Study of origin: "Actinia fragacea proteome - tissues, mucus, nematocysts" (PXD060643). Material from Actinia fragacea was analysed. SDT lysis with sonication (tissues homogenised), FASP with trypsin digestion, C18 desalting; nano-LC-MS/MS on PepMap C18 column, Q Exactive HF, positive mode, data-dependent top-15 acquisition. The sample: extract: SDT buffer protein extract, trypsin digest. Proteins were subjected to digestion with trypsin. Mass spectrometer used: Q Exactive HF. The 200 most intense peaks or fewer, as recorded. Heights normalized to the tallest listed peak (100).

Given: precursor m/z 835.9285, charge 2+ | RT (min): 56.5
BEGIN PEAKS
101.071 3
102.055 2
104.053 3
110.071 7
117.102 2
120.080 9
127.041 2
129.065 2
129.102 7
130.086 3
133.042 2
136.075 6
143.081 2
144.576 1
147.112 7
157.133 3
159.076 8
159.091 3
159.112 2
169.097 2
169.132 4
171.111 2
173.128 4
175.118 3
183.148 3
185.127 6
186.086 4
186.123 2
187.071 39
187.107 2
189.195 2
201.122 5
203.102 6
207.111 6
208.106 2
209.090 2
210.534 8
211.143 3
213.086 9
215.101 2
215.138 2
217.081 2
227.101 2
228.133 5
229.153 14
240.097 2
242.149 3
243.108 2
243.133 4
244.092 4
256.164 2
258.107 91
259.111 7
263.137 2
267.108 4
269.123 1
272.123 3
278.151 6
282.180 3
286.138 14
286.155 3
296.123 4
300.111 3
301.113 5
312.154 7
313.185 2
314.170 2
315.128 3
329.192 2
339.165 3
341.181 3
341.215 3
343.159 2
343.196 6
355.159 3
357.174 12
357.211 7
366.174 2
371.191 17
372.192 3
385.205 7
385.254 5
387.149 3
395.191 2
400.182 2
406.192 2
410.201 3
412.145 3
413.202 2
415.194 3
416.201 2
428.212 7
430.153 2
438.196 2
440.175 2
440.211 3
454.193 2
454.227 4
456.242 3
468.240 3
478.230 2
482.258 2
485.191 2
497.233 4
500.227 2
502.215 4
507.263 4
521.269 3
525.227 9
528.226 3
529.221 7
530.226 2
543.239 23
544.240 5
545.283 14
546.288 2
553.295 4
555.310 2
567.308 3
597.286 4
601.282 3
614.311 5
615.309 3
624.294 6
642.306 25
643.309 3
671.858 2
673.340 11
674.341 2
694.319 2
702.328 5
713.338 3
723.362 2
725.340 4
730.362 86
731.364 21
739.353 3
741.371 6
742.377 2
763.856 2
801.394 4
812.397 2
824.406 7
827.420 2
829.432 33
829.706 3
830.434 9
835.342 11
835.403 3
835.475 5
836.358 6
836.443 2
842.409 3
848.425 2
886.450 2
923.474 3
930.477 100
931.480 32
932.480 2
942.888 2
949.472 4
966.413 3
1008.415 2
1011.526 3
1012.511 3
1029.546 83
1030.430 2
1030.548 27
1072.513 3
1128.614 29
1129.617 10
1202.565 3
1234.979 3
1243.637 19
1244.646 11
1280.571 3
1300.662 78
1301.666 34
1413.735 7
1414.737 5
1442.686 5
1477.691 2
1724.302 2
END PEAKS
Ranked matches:
1. DAALGDVVTVGQC(cam)RPL (firm, 99%)
Formula: C70H119N21O24S | Precursor error: -2.0 ppm | Share of listed intensity explained: 74% | Cleavages seen: 13 of 15 | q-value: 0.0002 | Protein: Small ribosomal subunit protein uS17 (LOC116298382, A0A6P8ICF9) | Position in protein: 118-133 | Neutral mass: 1669.842 Da | Cleavage: one end was not made by the enzyme | Order not fixed by the main ion series: D1-A2, P15-L16
Peaks accounted for: imm Q 101.071, imm C(cam) 133.042, int. AA 143.081, int. AL-CO 157.133, a2 159.076, int. LG 171.111, int. VT-CO 173.128, int. AL 185.127, int. GQ 186.086, b2 187.071, int. DV-CO 187.107, int. VT 201.122, y2-H2O 211.143, int. DV 215.101, y2 229.153, b3-H2O 240.097, int. ALG 242.149, int. AAL 256.164, b3 258.107, b3 M+1 259.111, int. GDV 272.123, int. LGD 286.138, int. AALG 313.185, int. DVV 314.170, a4 343.196, int. ALGD 357.174, int. VTVG 357.211, b4 371.191, b4 M+1 372.192, int. LGDV 385.205, y3 385.254, b5-H2O 410.201, b5 428.212, int. GQC(cam)R 502.215, b6-H2O 525.227, b6 543.239, b6 M+1 544.240, y4 545.283, y4 M+1 546.288, a7 614.311, a7 M+1 615.309, b7-H2O 624.294, b7 642.306, b7 M+1 643.309, y5 673.340, y5 M+1 674.341, y6-NH3 713.338, b8-H2O 723.362, y6 730.362, y6 M+1 731.364, b8 741.371, b8 M+1 742.377, y7-NH3 812.397, b9-H2O 824.406, prec-NH3²⁺ 827.420, y7 829.432, y7 M+1 830.434, b10-H2O 923.474, y8 930.477, y8 M+1 931.480, y8 M+2 932.480, y9-H2O 1011.526, y9-NH3 1012.511, y9 1029.546, y9 M+1 1030.548, y10 1128.614, y10 M+1 1129.617, y11 1243.637, y11 M+1 1244.646, y12 1300.662, y12 M+1 1301.666, y13 1413.735, y13 M+1 1414.737, b14 1442.686